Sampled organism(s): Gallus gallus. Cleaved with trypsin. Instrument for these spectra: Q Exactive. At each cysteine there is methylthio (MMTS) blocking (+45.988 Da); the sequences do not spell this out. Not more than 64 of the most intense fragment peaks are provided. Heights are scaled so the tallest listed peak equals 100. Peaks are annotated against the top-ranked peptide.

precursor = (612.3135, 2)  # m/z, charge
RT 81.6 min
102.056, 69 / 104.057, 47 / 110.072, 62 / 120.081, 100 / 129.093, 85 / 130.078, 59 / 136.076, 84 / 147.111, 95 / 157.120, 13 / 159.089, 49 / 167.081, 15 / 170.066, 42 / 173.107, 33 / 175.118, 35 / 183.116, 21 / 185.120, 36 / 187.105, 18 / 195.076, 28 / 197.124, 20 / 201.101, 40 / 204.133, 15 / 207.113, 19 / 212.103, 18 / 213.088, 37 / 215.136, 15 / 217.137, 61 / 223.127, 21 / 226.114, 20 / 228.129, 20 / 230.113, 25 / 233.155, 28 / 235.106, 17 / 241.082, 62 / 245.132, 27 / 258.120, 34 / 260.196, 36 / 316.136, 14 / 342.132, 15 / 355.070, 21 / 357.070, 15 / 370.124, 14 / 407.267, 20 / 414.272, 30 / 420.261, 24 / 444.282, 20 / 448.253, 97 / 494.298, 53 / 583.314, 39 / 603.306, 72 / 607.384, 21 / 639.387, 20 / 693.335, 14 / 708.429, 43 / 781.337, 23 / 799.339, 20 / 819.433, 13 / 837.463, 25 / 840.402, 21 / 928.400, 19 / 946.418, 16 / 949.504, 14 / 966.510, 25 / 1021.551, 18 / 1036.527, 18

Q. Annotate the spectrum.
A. 147.111 = y1, 260.196 = y2, 407.267 = y3, 494.298 = y4, 607.384 = y5, 708.429 = y6, 837.463 = y7, 966.510 = y8, 949.504 = y8-NH3, 241.082 = b2-NH3, 370.124 = b3-NH3, 799.339 = b7-H2O, 946.418 = b8-H2O, 230.113 = a2, 603.306 = parent-H2O 2+, 102.056 = E immonium, 120.081 = F immonium

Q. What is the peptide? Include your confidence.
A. QEEETLSFIK (prob. 0.99)

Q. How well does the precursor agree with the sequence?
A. A theoretical m/z of 612.3113 puts the error at +3.5 ppm.

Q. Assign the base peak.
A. The peak at m/z 120.081 is F immonium: the immonium ion of phenylalanine.

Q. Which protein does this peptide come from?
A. Exocyst complex component 7 (EXOC7, A0A1D5PP34), residues 96 to 105 (not unique: other genes encoding it, 1).

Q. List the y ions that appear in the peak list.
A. y1, y2, y3, y4, y5, y6, y7 and y8.